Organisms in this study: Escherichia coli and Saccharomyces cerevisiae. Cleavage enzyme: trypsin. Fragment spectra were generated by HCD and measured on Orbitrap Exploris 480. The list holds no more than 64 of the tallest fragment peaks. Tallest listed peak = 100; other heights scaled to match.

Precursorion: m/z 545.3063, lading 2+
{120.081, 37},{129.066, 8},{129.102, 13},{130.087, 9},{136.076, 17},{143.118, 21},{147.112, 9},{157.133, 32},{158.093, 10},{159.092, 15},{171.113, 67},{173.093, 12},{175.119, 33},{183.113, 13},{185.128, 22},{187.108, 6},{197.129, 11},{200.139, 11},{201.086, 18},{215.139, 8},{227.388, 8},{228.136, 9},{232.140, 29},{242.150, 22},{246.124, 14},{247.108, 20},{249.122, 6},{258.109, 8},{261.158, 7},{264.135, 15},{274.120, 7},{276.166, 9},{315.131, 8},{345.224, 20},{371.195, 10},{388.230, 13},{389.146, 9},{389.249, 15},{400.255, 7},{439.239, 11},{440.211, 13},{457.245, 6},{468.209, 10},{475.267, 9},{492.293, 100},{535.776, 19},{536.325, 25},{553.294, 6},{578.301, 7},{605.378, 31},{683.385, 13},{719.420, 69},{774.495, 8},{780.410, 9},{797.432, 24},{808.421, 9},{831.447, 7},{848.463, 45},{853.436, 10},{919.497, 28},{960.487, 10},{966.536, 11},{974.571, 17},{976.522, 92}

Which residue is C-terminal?
R, that is, arginine.

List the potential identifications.
LGAENIFLGR [very strong]

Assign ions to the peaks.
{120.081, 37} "F immonium",{129.066, 8} "internal GA",{129.102, 13} "unknown",{130.087, 9} "unknown",{136.076, 17} "unknown",{143.118, 21} "a(2)",{147.112, 9} "unknown",{157.133, 32} "unknown",{158.093, 10} "y(1)-NH3",{159.092, 15} "unknown",{171.113, 67} "b(2)",{173.093, 12} "internal AE-CO",{175.119, 33} "y(1)",{183.113, 13} "unknown",{185.128, 22} "unknown",{187.108, 6} "unknown",{197.129, 11} "unknown",{200.139, 11} "internal NI-CO",{201.086, 18} "internal AE",{215.139, 8} "unknown",{227.388, 8} "unknown",{228.136, 9} "internal NI",{232.140, 29} "y(2)",{242.150, 22} "b(3)",{246.124, 14} "unknown",{247.108, 20} "unknown",{249.122, 6} "unknown",{258.109, 8} "internal GAE",{261.158, 7} "internal IF",{264.135, 15} "unknown",{274.120, 7} "unknown",{276.166, 9} "unknown",{315.131, 8} "internal AEN",{345.224, 20} "y(3)",{371.195, 10} "b(4)",{388.230, 13} "unknown",{389.146, 9} "unknown",{389.249, 15} "unknown",{400.255, 7} "unknown",{439.239, 11} "unknown",{440.211, 13} "unknown",{457.245, 6} "unknown",{468.209, 10} "b(5)-NH3",{475.267, 9} "y(4)-NH3",{492.293, 100} "y(4)",{535.776, 19} "unknown",{536.325, 25} "unknown",{553.294, 6} "unknown",{578.301, 7} "unknown",{605.378, 31} "y(5)",{683.385, 13} "unknown",{719.420, 69} "y(6)",{774.495, 8} "unknown",{780.410, 9} "unknown",{797.432, 24} "unknown",{808.421, 9} "unknown",{831.447, 7} "unknown",{848.463, 45} "y(7)",{853.436, 10} "unknown",{919.497, 28} "y(8)",{960.487, 10} "unknown",{966.536, 11} "unknown",{974.571, 17} "unknown",{976.522, 92} "y(9)"